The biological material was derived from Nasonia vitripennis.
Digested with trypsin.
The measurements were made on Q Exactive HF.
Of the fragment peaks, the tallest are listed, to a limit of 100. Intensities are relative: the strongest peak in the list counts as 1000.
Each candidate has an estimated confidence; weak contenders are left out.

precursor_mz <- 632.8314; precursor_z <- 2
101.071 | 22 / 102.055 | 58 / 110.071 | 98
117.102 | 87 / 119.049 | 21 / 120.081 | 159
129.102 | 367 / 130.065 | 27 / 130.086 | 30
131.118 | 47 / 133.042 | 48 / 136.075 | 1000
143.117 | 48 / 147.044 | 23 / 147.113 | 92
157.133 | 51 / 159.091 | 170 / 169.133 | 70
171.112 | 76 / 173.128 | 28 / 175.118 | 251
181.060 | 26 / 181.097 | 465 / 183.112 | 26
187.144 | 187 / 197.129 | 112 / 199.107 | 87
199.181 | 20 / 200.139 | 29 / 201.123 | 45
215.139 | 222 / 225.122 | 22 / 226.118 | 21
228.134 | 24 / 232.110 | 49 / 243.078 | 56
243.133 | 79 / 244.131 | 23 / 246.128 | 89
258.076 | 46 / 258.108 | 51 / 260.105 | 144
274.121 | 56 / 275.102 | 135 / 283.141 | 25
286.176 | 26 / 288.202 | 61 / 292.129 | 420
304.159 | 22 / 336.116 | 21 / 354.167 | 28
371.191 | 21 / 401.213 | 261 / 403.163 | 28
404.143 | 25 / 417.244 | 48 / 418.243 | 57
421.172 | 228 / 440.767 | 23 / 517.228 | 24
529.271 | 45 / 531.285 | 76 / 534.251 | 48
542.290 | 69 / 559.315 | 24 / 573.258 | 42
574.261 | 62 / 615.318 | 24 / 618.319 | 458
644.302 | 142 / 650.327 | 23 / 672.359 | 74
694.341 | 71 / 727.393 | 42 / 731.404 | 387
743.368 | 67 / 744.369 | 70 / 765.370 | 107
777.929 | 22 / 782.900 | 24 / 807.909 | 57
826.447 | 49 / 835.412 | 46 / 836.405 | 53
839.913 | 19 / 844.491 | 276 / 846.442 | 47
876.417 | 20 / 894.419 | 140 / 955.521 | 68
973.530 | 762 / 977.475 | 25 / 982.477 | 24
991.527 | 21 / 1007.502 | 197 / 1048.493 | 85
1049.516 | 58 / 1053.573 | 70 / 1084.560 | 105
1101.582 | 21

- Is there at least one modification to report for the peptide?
  No, nothing to report.

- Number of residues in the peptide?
  Residues: 10.

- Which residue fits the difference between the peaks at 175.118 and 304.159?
  Observed 129.041, residue mass 129.043, matched to glutamate (E).

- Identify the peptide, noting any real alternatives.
  YQELISNLER
Confidence: 0.99

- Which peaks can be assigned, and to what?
  101.071 -> Imm-Q, 102.055 -> Imm-E, 136.075 -> Imm-Y, 173.128 -> IS-CO internal, 175.118 -> y1, 183.112 -> IS-H2O internal, 200.139 -> NL-CO internal, 201.123 -> IS internal, 215.139 -> EL-CO internal, 225.122 -> EL-H2O internal, 228.134 -> NL internal, 243.133 -> EL internal, 258.108 -> QE internal, 274.121 -> b2-H2O, 275.102 -> b2-NH3, 292.129 -> b2, 304.159 -> y2, 371.191 -> QEL internal, 403.163 -> b3-H2O, 404.143 -> b3-NH3, 417.244 -> y3, 421.172 -> b3, 517.228 -> b4-NH3, 531.285 -> y4, 534.251 -> b4, 542.290 -> y9-H2O²⁺, 618.319 -> y5, 731.404 -> y6, 844.491 -> y7, 955.521 -> y8-H2O, 973.530 -> y8, 1084.560 -> y9-NH3, 1101.582 -> y9